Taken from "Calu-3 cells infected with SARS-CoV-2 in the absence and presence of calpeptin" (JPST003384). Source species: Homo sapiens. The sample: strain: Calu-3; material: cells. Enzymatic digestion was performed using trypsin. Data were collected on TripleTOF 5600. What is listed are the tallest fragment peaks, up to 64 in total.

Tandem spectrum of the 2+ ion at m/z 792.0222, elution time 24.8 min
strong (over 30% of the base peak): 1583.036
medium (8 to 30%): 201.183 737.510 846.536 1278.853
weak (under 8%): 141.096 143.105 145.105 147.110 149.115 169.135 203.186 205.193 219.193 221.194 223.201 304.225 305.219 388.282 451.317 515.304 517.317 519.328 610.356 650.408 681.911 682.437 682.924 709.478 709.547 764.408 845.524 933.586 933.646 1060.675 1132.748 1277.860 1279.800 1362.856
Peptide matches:
* [iTRAQ8plex]-K[iTRAQ8plex]PVGAAK[iTRAQ8plex] 60%
Peak labels: 451.317 [y1]; 650.408 [y4]; 846.536 [y6]; 737.510 [b1]; 933.646 [b3]; 1132.748 [b6]; 1583.036 [precursor]